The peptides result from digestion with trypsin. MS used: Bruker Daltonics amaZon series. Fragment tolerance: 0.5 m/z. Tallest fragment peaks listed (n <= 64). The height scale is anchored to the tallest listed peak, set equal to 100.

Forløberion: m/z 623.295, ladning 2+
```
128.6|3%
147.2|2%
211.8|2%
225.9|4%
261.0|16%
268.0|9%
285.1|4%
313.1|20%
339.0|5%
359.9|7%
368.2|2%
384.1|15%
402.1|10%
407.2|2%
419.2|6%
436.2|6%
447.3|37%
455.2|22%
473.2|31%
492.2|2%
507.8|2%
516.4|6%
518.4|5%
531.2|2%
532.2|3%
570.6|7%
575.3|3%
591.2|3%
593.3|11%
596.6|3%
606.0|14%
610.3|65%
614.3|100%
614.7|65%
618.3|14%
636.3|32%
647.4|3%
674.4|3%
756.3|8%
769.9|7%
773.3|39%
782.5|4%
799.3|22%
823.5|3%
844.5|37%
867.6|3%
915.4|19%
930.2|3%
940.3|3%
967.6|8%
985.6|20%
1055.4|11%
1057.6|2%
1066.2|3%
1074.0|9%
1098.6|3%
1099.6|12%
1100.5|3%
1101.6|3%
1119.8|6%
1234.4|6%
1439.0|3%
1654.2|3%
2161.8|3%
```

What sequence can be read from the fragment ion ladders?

Precursor m/z 623.295, charge 2+, neutral mass 1244.575 Da.

Reading from the C-terminal end, the y series starts at water plus a proton (19.018):
y1 147.2: +128.2 = K/Q
y2 261.0: +113.8 = N
y3 447.3: +186.3 = W
y4 610.3: +163.0 = Y
y5 773.3: +163.0 = Y
y6 844.5: +71.2 = A
y7 915.4: +70.9 = A
Spacing between the final y ion and MH+: 330.2 = an unread stretch

The b series is read from the N-terminus and starts from a proton (1.007):
b? 402.1: +401.1 = an unread stretch
b? 473.2: +71.1 = A
b? 636.3: +163.1 = Y
b? 799.3: +163.0 = Y
b? 985.6: +186.3 = W
b? 1099.6: +114.0 = N
Delta mass, final b ion to full peptide (MH+ minus water): 128.0 = K/Q

Combined: [330.2 Da]AAYYWN(K/Q). These steps give only the mass of each gap.

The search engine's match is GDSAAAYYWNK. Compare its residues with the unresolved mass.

330.2 Da is GDSA, whose residues add up to 330.118.
Peptide mass: 1244.546 Da (calculated).

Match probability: 0.99
Fragment matches:
y1 147.2
y2 261.0
y3 447.3
y4 610.3
y5 773.3
y6 844.5
y7 915.4
b5 402.1
b6 473.2
b7 636.3
b8 799.3
b9 985.6
b10 1099.6
y4-NH3 593.3
y5-NH3 756.3
b4-H2O 313.1
b5-H2O 384.1
b6-H2O 455.2
b7-H2O 618.3
b9-H2O 967.6
precursor-H2O²⁺ 614.3
b10 iso1 1100.5